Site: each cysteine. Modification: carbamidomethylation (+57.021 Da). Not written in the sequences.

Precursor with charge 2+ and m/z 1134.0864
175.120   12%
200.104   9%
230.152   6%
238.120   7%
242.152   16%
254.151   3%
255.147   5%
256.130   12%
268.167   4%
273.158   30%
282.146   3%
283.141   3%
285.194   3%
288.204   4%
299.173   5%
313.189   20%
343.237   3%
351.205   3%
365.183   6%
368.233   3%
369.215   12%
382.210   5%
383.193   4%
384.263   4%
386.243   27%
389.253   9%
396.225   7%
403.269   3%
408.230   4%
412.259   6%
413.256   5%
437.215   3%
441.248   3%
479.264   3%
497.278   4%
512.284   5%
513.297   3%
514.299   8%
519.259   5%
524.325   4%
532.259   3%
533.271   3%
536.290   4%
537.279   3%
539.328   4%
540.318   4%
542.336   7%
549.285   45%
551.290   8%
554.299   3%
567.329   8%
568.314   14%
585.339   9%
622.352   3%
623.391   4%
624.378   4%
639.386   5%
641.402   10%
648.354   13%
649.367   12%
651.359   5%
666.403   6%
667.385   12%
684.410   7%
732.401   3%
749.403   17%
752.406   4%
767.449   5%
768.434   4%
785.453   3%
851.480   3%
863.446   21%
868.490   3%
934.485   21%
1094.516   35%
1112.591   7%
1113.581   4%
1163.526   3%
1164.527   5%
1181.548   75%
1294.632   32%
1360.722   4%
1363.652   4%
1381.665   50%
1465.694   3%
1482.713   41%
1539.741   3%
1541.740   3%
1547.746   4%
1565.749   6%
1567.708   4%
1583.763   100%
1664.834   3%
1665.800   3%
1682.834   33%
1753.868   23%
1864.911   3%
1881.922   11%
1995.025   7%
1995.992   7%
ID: TK[Carbamyl]LQAVTTSLSCANTVCTLR
Certainty: high, 90%
Modified residues: carbamylation on K2 | Elemental formula: C92H163N29O33S2 | Calculated monoisotopic mass: 2266.1410 Da | Mass error: +7.6 ppm | Share of listed intensity explained: 79% | Source protein: Ricinusin, putative (IscW_ISCW023901, B7QMQ5) | Location: 61-80 | Species: Ixodes scapularis | Precursor neutral mass: 2266.158 Da | Residues whose order the peaks leave open: T1-K2
Assignments:
175.120,y1
200.104,int. QA
242.152,int. LQ
255.147,b2-H2O
256.130,b2-NH3
273.158,b2
285.194,int. K[Carbamyl]L
288.204,y2
299.173,int. QAV
313.189,int. LQA
368.233,b3-H2O
369.215,b3-NH3
386.243,b3
389.253,y3
412.259,int. LQAV
413.256,int. K[Carbamyl]LQ
497.278,b4-NH3
514.299,b4
532.259,y4-NH3
549.285,y4
567.329,b5-H2O
568.314,b5-NH3
585.339,b5
648.354,y5
666.403,b6-H2O
667.385,b6-NH3
684.410,b6
749.403,y6
767.449,b7-H2O
768.434,b7-NH3
785.453,b7
863.446,y7
868.490,b8-H2O
934.485,y8
1094.516,y9
1164.527,y10-NH3
1181.548,y10
1294.632,y11
1363.652,y12-H2O
1381.665,y12
1465.694,y13-NH3
1482.713,y13
1565.749,y14-H2O
1583.763,y14
1664.834,y15-H2O
1665.800,y15-NH3
1682.834,y15
1753.868,y16
1864.911,y17-NH3
1881.922,y17
1995.025,y18

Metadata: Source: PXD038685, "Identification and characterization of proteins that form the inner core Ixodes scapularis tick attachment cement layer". Organisms in this study: Ixodes scapularis and Oryctolagus cuniculus. Experimental condition: extract: urea protein extract, trypsin digest. The protein sample was treated with trypsin for digestion. Instrument of acquisition: Q Exactive HF.